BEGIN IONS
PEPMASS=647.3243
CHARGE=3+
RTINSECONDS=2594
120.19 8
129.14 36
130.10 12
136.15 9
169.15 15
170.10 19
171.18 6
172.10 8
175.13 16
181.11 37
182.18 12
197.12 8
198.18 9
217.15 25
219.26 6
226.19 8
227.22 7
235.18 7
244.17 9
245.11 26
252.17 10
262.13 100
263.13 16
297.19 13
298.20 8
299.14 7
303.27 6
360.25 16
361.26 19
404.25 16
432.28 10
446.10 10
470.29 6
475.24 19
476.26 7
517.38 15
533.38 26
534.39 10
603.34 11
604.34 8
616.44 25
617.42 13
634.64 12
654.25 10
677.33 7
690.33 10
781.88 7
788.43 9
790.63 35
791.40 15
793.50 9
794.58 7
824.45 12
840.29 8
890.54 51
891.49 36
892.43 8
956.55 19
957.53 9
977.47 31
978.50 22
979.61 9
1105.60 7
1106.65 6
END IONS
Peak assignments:
120.19 F immonium
175.13 y1
181.11 b3++
244.17 b2-H2O
245.11 b2-NH3
262.13 b2
303.27 b5++
361.26 b3
432.28 y4
446.10 y8++ or y12+++
533.38 y5
534.39 y5 isotope
790.63 y14++
793.50 y7
840.29 y15++
890.54 y8
891.49 y8 isotope
977.47 y9
978.50 y9 isotope
1105.60 y10
Possible identities:
  NM[+15.9949]VPFDDKSPFITSGIR (0.99)
Modifications: oxidation on M2 | Molecular formula: C86H134N22O27S | Order not fixed by the main ion series: N1-M2, P4-F5, F11-I12, S14-I16

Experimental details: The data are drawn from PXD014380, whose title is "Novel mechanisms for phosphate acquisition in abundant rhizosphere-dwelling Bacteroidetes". The sample was obtained from Flavobacterium sp. 316. Sample conditions: strain: DSM2064 (UW101); treatment: phosphate replete; dose: 1.4 mM KH2PO4; medium: Minimal A medium with glucose. The protease used was trypsin. Analysis was carried out on Orbitrap Fusion ETD. Fragment masses are of low resolution, good to about 0.5 m/z.